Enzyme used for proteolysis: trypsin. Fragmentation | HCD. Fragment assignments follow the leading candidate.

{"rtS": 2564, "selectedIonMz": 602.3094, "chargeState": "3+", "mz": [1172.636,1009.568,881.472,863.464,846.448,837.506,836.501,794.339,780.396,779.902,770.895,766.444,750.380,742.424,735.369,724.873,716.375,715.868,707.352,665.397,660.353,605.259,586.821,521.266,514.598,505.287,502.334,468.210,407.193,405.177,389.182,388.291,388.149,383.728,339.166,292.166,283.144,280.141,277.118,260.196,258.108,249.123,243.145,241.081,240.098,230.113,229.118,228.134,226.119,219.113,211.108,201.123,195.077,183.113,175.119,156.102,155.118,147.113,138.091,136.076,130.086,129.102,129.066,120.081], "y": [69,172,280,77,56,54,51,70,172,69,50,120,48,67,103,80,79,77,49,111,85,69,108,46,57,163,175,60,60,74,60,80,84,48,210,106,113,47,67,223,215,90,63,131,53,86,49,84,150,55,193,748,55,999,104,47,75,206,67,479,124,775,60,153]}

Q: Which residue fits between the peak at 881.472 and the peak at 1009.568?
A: The match is lysine (K): gap 128.096, residue mass 128.095.

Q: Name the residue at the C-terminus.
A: K = lysine.

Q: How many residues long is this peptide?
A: 14 residues.

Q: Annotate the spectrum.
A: y1 +K 147.113 | y2 +L 260.196 | y3 +K 388.291 | y4 +N 502.334 | y5 +Y 665.397 | y6 +T 766.444 | y6^2 383.728 | y7 +D 881.472 | y8 +K 1009.568 | y8^2 505.287 | y9 +Y 1172.636 | y9^2 586.821 | y10^2 +F 660.353 | y11^2 +E 724.873 | b2 +EV 229.118 | y1-18 129.102 | y1-17 130.086 | y7-18 863.464 | y11-18^2 715.868 | y12-18^2 779.902 | y12-17^2 780.396 | b2-18 211.108 | b3-18 339.166 | b4-18 468.210 | a2 201.123 | int. VQ 228.134 | int. QE-28 230.113 | int. QE-18 240.098 | int. NK 243.145 | int. EF-28 249.123 | int. QE 258.108 | int. EF 277.118 | int. YK 292.166 | int. QEF 405.177 | int. YKD 407.193 | F immonium 120.081 | Y immonium 136.076 | y11-18^2 isotope 716.375

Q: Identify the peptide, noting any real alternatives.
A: EVQEFYKDTYNKLK (confident)